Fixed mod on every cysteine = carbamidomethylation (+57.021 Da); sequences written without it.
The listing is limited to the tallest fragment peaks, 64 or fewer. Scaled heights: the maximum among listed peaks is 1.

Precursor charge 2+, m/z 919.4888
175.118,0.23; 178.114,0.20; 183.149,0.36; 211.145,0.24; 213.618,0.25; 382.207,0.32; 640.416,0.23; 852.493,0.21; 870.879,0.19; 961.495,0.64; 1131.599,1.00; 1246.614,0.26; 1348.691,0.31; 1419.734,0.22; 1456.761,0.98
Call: PLGNPIDGLGAIETESVR (confidence 0.90)
PTMs: none; Chemical formula: C79H132N22O28; Calculated mass: 1836.9581 Da; Bonds covered: 7 of 17; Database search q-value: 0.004; From protein: F0F1 ATP synthase subunit alpha (atpA, A0ACD4B1R8); Precursor neutral mass: 1836.963 Da; Termini: one end was not made by the enzyme; Order taken from the database: P1-L2, G3-N4, P5-I6, G8-L9, G10-T14, E15-V17
Labelled peaks: y1 175.12, a2 183.15, b2 211.15, b4 382.21, y9 961.50, y11 1131.60, y12 1246.61, b14 1348.69, y14 1456.76

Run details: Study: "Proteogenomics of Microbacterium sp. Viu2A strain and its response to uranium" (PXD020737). organism=Microbacterium sp. Sample conditions: strain: Viu2A. The proteins had been digested by trypsin. The peptides were measured on Q Exactive HF.